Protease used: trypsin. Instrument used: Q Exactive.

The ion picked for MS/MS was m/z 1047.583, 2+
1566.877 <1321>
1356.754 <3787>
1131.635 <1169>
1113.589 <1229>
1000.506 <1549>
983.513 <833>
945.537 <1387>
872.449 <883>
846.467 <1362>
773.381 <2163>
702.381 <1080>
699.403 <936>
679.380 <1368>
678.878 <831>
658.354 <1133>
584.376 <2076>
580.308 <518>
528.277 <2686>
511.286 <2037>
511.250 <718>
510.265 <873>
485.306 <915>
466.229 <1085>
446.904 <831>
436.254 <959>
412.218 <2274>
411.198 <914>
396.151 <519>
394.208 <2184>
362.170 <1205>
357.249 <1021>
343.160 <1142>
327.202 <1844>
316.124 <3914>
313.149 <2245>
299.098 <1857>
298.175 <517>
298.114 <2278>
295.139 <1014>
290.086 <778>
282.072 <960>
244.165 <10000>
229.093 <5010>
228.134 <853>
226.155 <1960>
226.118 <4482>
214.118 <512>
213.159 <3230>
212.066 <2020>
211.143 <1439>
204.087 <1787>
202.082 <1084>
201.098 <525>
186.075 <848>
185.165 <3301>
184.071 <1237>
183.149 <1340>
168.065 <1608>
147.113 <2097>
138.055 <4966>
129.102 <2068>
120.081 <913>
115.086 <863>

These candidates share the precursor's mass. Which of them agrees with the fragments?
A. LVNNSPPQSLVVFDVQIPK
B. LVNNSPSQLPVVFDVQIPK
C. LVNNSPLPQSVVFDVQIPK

The answer is C. The counts of b and y ions that match are 12 for A, 12 for B and 15 for C.

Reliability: firm, 99%
Peak annotations:
- 120.081: imm F
- 129.102: y1-H2O
- 147.113: y1
- 185.165: a2
- 213.159: b2
- 226.155: y2-H2O
- 244.165: y2
- 295.139: internal PQS-H2O
- 298.114: internal NNS-H2O
- 298.175: internal SPL
- 313.149: internal PQS
- 316.124: internal NNS
- 327.202: b3
- 343.160: internal DVQ
- 357.249: y3
- 362.170: internal VFD
- 412.218: internal NSPL
- 436.254: internal PLPQ
- 485.306: y4
- 510.265: b5-H2O
- 511.250: b5-NH3
- 511.286: internal PQSVV
- 528.277: b5
- 584.376: y5
- 658.354: internal PQSVVF
- 678.878: y12++
- 679.380: y12++ 13C
- 699.403: y6
- 846.467: y7
- 945.537: y8
- 1131.635: y10
- 1356.754: y12
- 1566.877: y14